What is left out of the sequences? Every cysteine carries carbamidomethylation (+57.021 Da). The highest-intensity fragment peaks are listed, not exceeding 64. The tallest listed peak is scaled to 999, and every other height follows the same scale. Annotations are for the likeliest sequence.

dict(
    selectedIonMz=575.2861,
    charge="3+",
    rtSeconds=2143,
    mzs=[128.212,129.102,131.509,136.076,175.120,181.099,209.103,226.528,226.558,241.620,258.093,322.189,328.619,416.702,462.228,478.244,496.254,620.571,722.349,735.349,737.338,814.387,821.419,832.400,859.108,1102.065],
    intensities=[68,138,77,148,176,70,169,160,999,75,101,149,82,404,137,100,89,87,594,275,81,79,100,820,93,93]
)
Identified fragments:
175.120  y1
462.228  y4
735.349  y6
832.400  y7
416.702  y7^2
209.103  b2
322.189  b3
496.254  b5
722.349  b7
821.419  b8
814.387  y7-H2O
478.244  b5-H2O
258.093  internal PC
First choice: AHLSSPEVAPCIESAR (0.99)
Mods: only the fixed ones | Monoisotopic mass: 1722.8359 Da | Mass error: +0.3 ppm | Intensity explained: 60% | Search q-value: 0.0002 | Order not shown by the fragments: A1-H2, P6-E7, C11-I12, E13-A15

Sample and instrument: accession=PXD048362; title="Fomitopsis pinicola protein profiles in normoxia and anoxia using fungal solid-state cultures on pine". The origin of the sample is Fomitopsis pinicola. Peptides were generated by digestion with trypsin. Mass spectrometer used: Orbitrap Exploris 480.